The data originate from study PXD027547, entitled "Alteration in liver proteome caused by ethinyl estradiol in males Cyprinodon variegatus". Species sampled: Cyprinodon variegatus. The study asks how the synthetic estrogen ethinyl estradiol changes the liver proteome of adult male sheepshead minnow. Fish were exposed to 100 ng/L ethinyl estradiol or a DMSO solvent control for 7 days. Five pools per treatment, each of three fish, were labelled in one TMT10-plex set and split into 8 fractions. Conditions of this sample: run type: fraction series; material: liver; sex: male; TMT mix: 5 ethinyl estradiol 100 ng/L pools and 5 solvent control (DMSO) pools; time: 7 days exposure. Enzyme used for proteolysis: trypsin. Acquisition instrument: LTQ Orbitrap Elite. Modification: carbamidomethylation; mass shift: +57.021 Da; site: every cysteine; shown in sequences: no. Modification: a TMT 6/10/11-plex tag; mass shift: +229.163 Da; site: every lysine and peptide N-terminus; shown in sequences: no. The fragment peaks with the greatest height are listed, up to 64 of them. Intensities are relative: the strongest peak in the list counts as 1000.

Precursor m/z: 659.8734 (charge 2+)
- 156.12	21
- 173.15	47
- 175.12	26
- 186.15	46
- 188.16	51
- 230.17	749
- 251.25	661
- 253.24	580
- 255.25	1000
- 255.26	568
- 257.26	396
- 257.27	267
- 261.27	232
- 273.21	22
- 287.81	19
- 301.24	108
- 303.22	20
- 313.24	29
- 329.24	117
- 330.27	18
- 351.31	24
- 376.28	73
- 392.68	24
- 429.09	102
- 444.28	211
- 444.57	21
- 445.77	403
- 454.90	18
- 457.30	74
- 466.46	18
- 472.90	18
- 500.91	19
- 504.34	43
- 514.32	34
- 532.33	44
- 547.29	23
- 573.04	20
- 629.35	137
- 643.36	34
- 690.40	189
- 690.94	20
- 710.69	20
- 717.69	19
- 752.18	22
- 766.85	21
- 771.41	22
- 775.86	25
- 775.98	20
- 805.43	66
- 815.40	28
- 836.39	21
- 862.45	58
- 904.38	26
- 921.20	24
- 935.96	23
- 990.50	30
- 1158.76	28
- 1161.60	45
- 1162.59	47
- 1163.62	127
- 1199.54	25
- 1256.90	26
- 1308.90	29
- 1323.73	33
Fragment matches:
m/z 376.28: y1
m/z 504.34: y2
m/z 690.40: y4
m/z 805.43: y5
m/z 862.45: y6
m/z 990.50: y7
m/z 329.24: b1
m/z 457.30: b2
m/z 514.32: b3
m/z 629.35: b4
m/z 815.40: b6
m/z 301.24: a1
m/z 230.17: cleaved tag
Best hit: VQGN(+0.98)GEQK, likely
Precursor neutral mass: 1317.732 Da